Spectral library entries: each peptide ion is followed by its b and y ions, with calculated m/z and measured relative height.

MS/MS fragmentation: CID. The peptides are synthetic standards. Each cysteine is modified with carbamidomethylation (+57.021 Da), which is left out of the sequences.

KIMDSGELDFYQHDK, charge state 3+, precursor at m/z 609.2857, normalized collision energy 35
242.186 [2] b2
262.140 [5] y2
345.664 [2] y5^2
373.227 [2] b3
381.179 [2] b7^2
399.199 [7] y3
419.198 [26] y6^2
476.712 [10] y7^2
488.254 [8] b4
495.234 [2] b9^2
527.257 [8] y4
533.254 [11] y8^2
568.768 [2] b10^2
575.286 [2] b5
597.775 [9] y9^2
626.286 [3] y10^2
632.307 [2] b6
669.802 [16] y11^2
690.321 [26] y5
727.315 [16] y12^2
761.350 [19] b7
782.859 [7] b13^2
792.835 [91] y13^2
837.389 [16] y6
840.372 [19] b14^2
849.377 [100] y14^2
874.434 [5] b8
952.416 [16] y7
989.461 [15] b9
1065.500 [4] y8
1136.529 [3] b10

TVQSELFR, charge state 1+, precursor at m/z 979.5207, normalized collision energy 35
322.187 [8] y2
329.182 [17] b3
435.271 [100] y3
545.257 [8] b5
564.314 [28] y4
651.346 [48] y5
658.341 [17] b6
779.405 [19] y6
805.409 [4] b7
878.473 [27] y7

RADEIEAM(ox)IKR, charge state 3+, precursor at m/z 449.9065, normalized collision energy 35
175.119 [20] y1
282.170 [13] y4^2
303.214 [27] y2
317.689 [100] y5^2
343.172 [27] b3
357.674 [13] b6^2
382.210 [13] y6^2
393.193 [7] b7^2
416.298 [47] y3
438.752 [33] y7^2
472.215 [100] b4
503.273 [13] y8^2
563.333 [33] y4
585.299 [73] b5
596.306 [13] y10^2
634.370 [40] y5
714.342 [87] b6
763.413 [13] y6
785.379 [13] b7

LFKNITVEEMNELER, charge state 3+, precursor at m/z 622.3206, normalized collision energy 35
175.119 [2] y1
209.126 [1] y3^2
261.160 [10] b2
273.648 [2] y4^2
304.162 [33] y2
308.694 [1] b5^2
330.669 [5] y5^2
359.218 [6] b6^2
389.255 [4] b3
396.189 [16] y6^2
408.753 [8] b7^2
417.246 [44] y3
460.711 [10] y7^2
473.274 [28] b8^2
503.298 [5] b4
525.232 [23] y8^2
537.795 [44] b9^2
546.288 [39] y4
574.766 [16] y9^2
603.315 [50] b10^2
616.382 [28] b5
660.331 [100] y5
681.832 [5] y11^2
717.429 [25] b6
724.858 [24] b12^2
738.854 [3] y12^2
781.400 [26] b13^2
791.372 [54] y6
802.901 [19] y13^2
816.498 [50] b7
845.921 [16] b14^2
876.435 [9] y14^2
920.414 [42] y7
945.540 [25] b8
1049.457 [25] y8
1074.583 [15] b9
1148.525 [5] y9
1205.623 [4] b10